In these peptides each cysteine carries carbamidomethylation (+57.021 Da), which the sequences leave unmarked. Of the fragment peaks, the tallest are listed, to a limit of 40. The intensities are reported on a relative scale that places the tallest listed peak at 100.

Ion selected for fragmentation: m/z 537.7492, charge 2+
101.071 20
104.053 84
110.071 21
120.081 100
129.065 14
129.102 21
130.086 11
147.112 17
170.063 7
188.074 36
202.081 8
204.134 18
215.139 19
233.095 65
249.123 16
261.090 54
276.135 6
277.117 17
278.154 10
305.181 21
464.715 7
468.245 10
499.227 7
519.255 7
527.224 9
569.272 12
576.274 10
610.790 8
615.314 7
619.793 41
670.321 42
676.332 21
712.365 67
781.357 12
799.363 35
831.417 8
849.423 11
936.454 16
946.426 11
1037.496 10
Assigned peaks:
147.112: y(1)
278.154: y(2)
569.272: y(4)
670.321: y(5)
799.363: y(6)
946.426: y(7)
129.065: b(2)
276.135: b(3)
129.102: y(1)-H2O
130.086: y(1)-NH3
781.357: y(6)-H2O
464.715: y(7)-H2O++
101.071: a(2)
249.123: internal FE-CO
277.117: internal FE
104.053: imm. M
120.081: imm. F
Leading candidate: GAFETYQMK (very high)
Elemental formula: C48H71N11O15S
Error: -1.2 ppm
Intensity explained: 47%
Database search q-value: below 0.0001
Observed mass: 1073.484 Da
Apparently also in the isolation window: MEISNTSHPFYTGK (3+), giving y(2) 204.134, b(2) 261.090, y(3) 305.181, y(4) 468.245, y(5) 615.314, y(6) 712.365, y(7) 849.423, y(8) 936.454, y(9) 1037.496

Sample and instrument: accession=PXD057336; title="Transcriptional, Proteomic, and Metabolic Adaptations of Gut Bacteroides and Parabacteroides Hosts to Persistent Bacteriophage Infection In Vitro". Peptides were produced with trypsin as the protease. Instrument = Orbitrap Exploris 480; fragmentation = HCD.